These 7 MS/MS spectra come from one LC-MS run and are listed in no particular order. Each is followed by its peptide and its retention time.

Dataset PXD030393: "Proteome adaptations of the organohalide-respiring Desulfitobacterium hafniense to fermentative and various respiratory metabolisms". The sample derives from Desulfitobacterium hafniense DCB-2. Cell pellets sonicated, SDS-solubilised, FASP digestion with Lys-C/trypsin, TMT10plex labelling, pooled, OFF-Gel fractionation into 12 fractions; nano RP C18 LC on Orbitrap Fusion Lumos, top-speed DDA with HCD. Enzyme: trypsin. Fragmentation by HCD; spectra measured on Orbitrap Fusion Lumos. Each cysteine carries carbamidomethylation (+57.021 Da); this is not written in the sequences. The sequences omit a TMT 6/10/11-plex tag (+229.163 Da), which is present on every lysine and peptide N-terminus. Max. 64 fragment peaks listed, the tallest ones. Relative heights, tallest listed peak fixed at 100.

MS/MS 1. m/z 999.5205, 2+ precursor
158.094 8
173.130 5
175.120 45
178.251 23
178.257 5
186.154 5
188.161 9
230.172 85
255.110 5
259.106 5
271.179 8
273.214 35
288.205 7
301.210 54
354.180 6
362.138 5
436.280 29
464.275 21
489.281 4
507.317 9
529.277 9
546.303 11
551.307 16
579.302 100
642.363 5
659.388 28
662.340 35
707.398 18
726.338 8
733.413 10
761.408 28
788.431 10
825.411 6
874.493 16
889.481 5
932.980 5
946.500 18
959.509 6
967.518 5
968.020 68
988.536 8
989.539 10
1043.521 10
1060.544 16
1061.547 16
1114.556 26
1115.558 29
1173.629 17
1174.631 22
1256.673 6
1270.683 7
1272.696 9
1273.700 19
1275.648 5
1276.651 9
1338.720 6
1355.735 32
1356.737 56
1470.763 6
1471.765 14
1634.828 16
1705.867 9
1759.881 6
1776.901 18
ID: AYDM(ox)VLNGTELGGGSIR
Confidence: 99%
Annotation:
158.094 8 y1-17
173.130 5 n/a
175.120 45 y1
178.251 23 n/a
178.257 5 n/a
186.154 5 n/a
188.161 9 n/a
230.172 85 whole tag
255.110 5 n/a
259.106 5 int(GGGS)
271.179 8 y2-17
273.214 35 a1
288.205 7 y2
301.210 54 b1
354.180 6 n/a
362.138 5 int(DM(ox)V)
436.280 29 a2
464.275 21 b2
489.281 4 y5
507.317 9 n/a
529.277 9 y6-17
546.303 11 y6
551.307 16 a3
579.302 100 b3
642.363 5 y7-17
659.388 28 y7
662.340 35 b4-64
707.398 18 n/a
726.338 8 b4
733.413 10 n/a
761.408 28 b5-64
788.431 10 y8
825.411 6 b5
874.493 16 b6-64
889.481 5 y9
932.980 5 n/a
946.500 18 y10
959.509 6 n/a
967.518 5 precursor-64^2+
968.020 68 n/a
988.536 8 b7-64
989.539 10 b7-64 isotope
1043.521 10 y11-17
1060.544 16 y11
1061.547 16 y11 isotope
1114.556 26 n/a
1115.558 29 n/a
1173.629 17 y12
1174.631 22 y12 isotope
1256.673 6 n/a
1270.683 7 n/a
1272.696 9 y13
1273.700 19 n/a
1275.648 5 b10-64
1276.651 9 n/a
1338.720 6 n/a
1355.735 32 y14-64
1356.737 56 n/a
1470.763 6 y15-64
1471.765 14 n/a
1634.828 16 n/a
1705.867 9 n/a
1759.881 6 n/a
1776.901 18 n/a
RT (min): 88.5

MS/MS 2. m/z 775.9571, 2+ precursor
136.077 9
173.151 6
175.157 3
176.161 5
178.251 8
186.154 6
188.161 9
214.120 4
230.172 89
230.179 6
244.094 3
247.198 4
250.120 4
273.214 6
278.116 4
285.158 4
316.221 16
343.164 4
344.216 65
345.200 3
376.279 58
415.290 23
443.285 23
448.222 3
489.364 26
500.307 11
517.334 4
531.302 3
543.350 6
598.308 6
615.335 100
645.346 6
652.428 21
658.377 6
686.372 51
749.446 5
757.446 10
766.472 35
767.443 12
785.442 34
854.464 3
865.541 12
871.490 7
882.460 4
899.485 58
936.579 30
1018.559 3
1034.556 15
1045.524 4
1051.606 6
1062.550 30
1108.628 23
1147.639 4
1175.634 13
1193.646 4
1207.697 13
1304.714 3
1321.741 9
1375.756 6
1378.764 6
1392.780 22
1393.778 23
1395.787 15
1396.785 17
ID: NVGDAVNYIK
Confidence: 99%
Annotation:
136.077 9 Y immonium
173.151 6 n/a
175.157 3 n/a
176.161 5 n/a
178.251 8 n/a
186.154 6 n/a
188.161 9 n/a
214.120 4 int(VN)
230.172 89 whole tag
230.179 6 n/a
244.094 3 int(GDA)
247.198 4 n/a
250.120 4 int(NY-28)
273.214 6 n/a
278.116 4 int(NY)
285.158 4 int(AVN)
316.221 16 a1
343.164 4 int(VGDA)
344.216 65 b1
345.200 3 n/a
376.279 58 y1
415.290 23 a2
443.285 23 b2
448.222 3 int(AVNY)
489.364 26 y2
500.307 11 b3
517.334 4 n/a
531.302 3 n/a
543.350 6 n/a
598.308 6 b4-17
615.335 100 b4
645.346 6 n/a
652.428 21 y3
658.377 6 a5
686.372 51 b5
749.446 5 y4-17
757.446 10 a6
766.472 35 y4
767.443 12 precursor-17^2+
785.442 34 b6
854.464 3 n/a
865.541 12 y5
871.490 7 a7
882.460 4 b7-17
899.485 58 b7
936.579 30 y6
1018.559 3 n/a
1034.556 15 a8
1045.524 4 b8-17
1051.606 6 y7
1062.550 30 b8
1108.628 23 y8
1147.639 4 a9
1175.634 13 b9
1193.646 4 n/a
1207.697 13 y9
1304.714 3 n/a
1321.741 9 n/a
1375.756 6 n/a
1378.764 6 n/a
1392.780 22 n/a
1393.778 23 n/a
1395.787 15 n/a
1396.785 17 n/a
RT (min): 84.1

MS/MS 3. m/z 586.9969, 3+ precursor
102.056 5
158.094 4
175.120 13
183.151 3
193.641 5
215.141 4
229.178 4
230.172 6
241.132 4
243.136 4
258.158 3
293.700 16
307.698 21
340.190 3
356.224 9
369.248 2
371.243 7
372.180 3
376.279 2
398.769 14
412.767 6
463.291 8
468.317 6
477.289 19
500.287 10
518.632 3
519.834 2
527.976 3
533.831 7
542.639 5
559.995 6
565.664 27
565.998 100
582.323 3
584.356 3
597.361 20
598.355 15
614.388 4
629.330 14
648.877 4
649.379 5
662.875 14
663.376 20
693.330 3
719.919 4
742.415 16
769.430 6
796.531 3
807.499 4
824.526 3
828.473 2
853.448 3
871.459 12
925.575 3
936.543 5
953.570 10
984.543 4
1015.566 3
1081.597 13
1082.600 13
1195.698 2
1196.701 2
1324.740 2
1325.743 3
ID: RVEPLELEELM(ox)R
Confidence: 99%
Annotation:
102.056 5 E immonium
158.094 4 y1-17
175.120 13 y1
183.151 3 n/a
193.641 5 b1^2+
215.141 4 n/a
229.178 4 n/a
230.172 6 whole tag
241.132 4 n/a
243.136 4 n/a
258.158 3 y2-64
293.700 16 n/a
307.698 21 b3^2+
340.190 3 int(EPL)
356.224 9 b4^2+
369.248 2 n/a
371.243 7 y3-64
372.180 3 int(ELE)
376.279 2 n/a
398.769 14 n/a
412.767 6 b5^2+
463.291 8 n/a
468.317 6 b2-17
477.289 19 b6^2+
500.287 10 y4-64
518.632 3 n/a
519.834 2 n/a
527.976 3 n/a
533.831 7 b7^2+
542.639 5 n/a
559.995 6 n/a
565.664 27 precursor-64^3+
565.998 100 n/a
582.323 3 int(PLELE)
584.356 3 n/a
597.361 20 b3-17
598.355 15 b8^2+
614.388 4 b3
629.330 14 y5-64
648.877 4 n/a
649.379 5 n/a
662.875 14 b9^2+
663.376 20 b9^2+ isotope
693.330 3 y5
719.919 4 n/a
742.415 16 y6-64
769.430 6 n/a
796.531 3 a5
807.499 4 b5-17
824.526 3 b5
828.473 2 n/a
853.448 3 n/a
871.459 12 y7-64
925.575 3 a6
936.543 5 b6-17
953.570 10 b6
984.543 4 y8-64
1015.566 3 n/a
1081.597 13 y9-64
1082.600 13 y9-64 isotope
1195.698 2 b8
1196.701 2 b8 isotope
1324.740 2 b9
1325.743 3 b9 isotope
RT (min): 83.5

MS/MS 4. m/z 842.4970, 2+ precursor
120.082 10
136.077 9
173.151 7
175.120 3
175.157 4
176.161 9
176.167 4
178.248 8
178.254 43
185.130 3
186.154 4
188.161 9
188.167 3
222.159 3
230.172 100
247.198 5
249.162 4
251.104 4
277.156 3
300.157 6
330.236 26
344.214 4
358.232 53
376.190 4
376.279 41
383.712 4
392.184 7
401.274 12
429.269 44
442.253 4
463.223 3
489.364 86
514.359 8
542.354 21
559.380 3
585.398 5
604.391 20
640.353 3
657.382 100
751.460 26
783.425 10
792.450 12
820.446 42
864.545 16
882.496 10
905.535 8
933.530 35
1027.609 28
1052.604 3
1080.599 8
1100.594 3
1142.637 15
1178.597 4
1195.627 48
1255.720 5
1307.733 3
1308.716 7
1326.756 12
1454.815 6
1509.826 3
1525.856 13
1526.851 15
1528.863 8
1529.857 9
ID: QALDYLFDLK
Confidence: 99%
Annotation:
120.082 10 F immonium
136.077 9 Y immonium
173.151 7 n/a
175.120 3 n/a
175.157 4 n/a
176.161 9 n/a
176.167 4 n/a
178.248 8 n/a
178.254 43 n/a
185.130 3 int(AL)
186.154 4 n/a
188.161 9 n/a
188.167 3 n/a
222.159 3 n/a
230.172 100 whole tag
247.198 5 n/a
249.162 4 int(YL-28)
251.104 4 n/a
277.156 3 int(YL)
300.157 6 int(ALD)
330.236 26 a1
344.214 4 n/a
358.232 53 b1
376.190 4 int(LFD)
376.279 41 y1
383.712 4 n/a
392.184 7 int(LDY)
401.274 12 a2
429.269 44 b2
442.253 4 n/a
463.223 3 int(ALDY)
489.364 86 y2
514.359 8 a3
542.354 21 b3
559.380 3 n/a
585.398 5 n/a
604.391 20 y3
640.353 3 b4-17
657.382 100 b4
751.460 26 y4
783.425 10 n/a
792.450 12 a5
820.446 42 b5
864.545 16 y5
882.496 10 n/a
905.535 8 a6
933.530 35 b6
1027.609 28 y6
1052.604 3 a7
1080.599 8 b7
1100.594 3 n/a
1142.637 15 y7
1178.597 4 b8-17
1195.627 48 b8
1255.720 5 y8
1307.733 3 n/a
1308.716 7 b9
1326.756 12 y9
1454.815 6 n/a
1509.826 3 n/a
1525.856 13 n/a
1526.851 15 n/a
1528.863 8 n/a
1529.857 9 n/a
RT (min): 119.8

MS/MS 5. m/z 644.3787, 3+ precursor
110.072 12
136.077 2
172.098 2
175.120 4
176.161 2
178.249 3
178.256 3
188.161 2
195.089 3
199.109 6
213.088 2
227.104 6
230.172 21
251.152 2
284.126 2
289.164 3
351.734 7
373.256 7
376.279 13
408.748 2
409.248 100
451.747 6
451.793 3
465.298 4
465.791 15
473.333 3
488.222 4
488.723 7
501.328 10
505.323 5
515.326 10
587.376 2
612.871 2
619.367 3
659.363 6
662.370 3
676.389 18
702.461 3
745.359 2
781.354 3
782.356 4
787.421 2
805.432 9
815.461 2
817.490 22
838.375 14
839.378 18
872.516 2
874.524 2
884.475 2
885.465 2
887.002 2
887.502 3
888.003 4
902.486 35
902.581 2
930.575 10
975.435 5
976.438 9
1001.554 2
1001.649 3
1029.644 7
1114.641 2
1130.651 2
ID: KDDIVPEGNEK
Confidence: 99%
Annotation:
110.072 12 n/a
136.077 2 n/a
172.098 2 n/a
175.120 4 n/a
176.161 2 n/a
178.249 3 n/a
178.256 3 n/a
188.161 2 n/a
195.089 3 n/a
199.109 6 int(PE-28)
213.088 2 n/a
227.104 6 int(PE)
230.172 21 whole tag
251.152 2 n/a
284.126 2 int(PEG)
289.164 3 n/a
351.734 7 b2^2+
373.256 7 n/a
376.279 13 y1
408.748 2 n/a
409.248 100 b3^2+
451.747 6 y6^2+
451.793 3 n/a
465.298 4 n/a
465.791 15 b4^2+
473.333 3 n/a
488.222 4 n/a
488.723 7 n/a
501.328 10 n/a
505.323 5 y2
515.326 10 b5^2+
587.376 2 n/a
612.871 2 n/a
619.367 3 y3
659.363 6 y4-17
662.370 3 n/a
676.389 18 y4
702.461 3 b2
745.359 2 n/a
781.354 3 n/a
782.356 4 n/a
787.421 2 y5-18
805.432 9 y5
815.461 2 n/a
817.490 22 b3
838.375 14 n/a
839.378 18 n/a
872.516 2 n/a
874.524 2 n/a
884.475 2 y6-18
885.465 2 y6-17
887.002 2 n/a
887.502 3 n/a
888.003 4 n/a
902.486 35 y6
902.581 2 a4
930.575 10 b4
975.435 5 n/a
976.438 9 n/a
1001.554 2 y7
1001.649 3 a5
1029.644 7 b5
1114.641 2 y8
1130.651 2 n/a
RT (min): 68.3

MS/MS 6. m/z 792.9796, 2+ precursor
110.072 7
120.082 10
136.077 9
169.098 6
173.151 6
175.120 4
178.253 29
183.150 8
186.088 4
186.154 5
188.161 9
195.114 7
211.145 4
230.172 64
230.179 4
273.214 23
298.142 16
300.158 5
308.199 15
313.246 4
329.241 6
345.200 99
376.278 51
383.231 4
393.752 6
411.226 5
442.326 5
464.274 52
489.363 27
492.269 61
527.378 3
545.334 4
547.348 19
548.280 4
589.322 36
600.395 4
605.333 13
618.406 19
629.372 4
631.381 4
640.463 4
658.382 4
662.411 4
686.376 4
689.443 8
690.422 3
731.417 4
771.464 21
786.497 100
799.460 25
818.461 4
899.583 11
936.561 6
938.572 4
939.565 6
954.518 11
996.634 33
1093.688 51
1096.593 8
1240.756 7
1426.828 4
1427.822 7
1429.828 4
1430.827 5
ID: DFPPLPAEIK
Confidence: 99%
Annotation:
110.072 7 n/a
120.082 10 F immonium
136.077 9 n/a
169.098 6 int(PA)
173.151 6 n/a
175.120 4 n/a
178.253 29 n/a
183.150 8 int(PL-28)
186.088 4 n/a
186.154 5 n/a
188.161 9 n/a
195.114 7 int(PP)
211.145 4 int(PL)
230.172 64 whole tag
230.179 4 n/a
273.214 23 n/a
298.142 16 int(PAE)
300.158 5 n/a
308.199 15 int(PPL)
313.246 4 n/a
329.241 6 n/a
345.200 99 b1
376.278 51 y1
383.231 4 n/a
393.752 6 y5^2+
411.226 5 int(LPAE)
442.326 5 n/a
464.274 52 a2
489.363 27 y2
492.269 61 b2
527.378 3 n/a
545.334 4 n/a
547.348 19 y8^2+
548.280 4 n/a
589.322 36 b3
600.395 4 y3-18
605.333 13 int(PPLPAE)
618.406 19 y3
629.372 4 n/a
631.381 4 n/a
640.463 4 n/a
658.382 4 a4
662.411 4 n/a
686.376 4 b4
689.443 8 y4
690.422 3 n/a
731.417 4 n/a
771.464 21 a5
786.497 100 y5
799.460 25 b5
818.461 4 n/a
899.583 11 y6
936.561 6 n/a
938.572 4 n/a
939.565 6 n/a
954.518 11 n/a
996.634 33 y7
1093.688 51 y8
1096.593 8 b8
1240.756 7 y9
1426.828 4 n/a
1427.822 7 n/a
1429.828 4 n/a
1430.827 5 n/a
RT (min): 103.0

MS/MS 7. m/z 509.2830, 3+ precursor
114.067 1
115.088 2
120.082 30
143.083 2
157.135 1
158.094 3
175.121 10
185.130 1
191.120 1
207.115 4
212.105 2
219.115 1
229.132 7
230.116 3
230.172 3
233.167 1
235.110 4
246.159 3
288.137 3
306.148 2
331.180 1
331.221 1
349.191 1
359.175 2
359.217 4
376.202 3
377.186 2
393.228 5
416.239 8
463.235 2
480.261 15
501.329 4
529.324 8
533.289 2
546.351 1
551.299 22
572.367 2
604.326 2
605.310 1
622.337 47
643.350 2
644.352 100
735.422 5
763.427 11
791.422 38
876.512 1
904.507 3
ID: EGIDFIAASFAR
Confidence: 99%
Annotation:
114.067 1 n/a
115.088 2 int(AA-28)
120.082 30 F immonium
143.083 2 int(AA)
157.135 1 int(IA-28)
158.094 3 y1-17
175.121 10 y1
185.130 1 int(IA)
191.120 1 int(FA-28)
207.115 4 int(SF-28)
212.105 2 int(AAS-18)
219.115 1 int(FA)
229.132 7 y2-17
230.116 3 int(AAS)
230.172 3 whole tag
233.167 1 n/a
235.110 4 int(SF)
246.159 3 y2
288.137 3 int(ASF-18)
306.148 2 int(ASF)
331.180 1 n/a
331.221 1 a1
349.191 1 n/a
359.175 2 n/a
359.217 4 b1
376.202 3 y3-17
377.186 2 int(AASF)
393.228 5 y3
416.239 8 b2
463.235 2 y4-17
480.261 15 y4
501.329 4 a3
529.324 8 b3
533.289 2 y5-18
546.351 1 n/a
551.299 22 y5
572.367 2 n/a
604.326 2 y6-18
605.310 1 y6-17
622.337 47 y6
643.350 2 n/a
644.352 100 b4
735.422 5 y7
763.427 11 precursor^2+
791.422 38 b5
876.512 1 a6
904.507 3 b6
RT (min): 109.1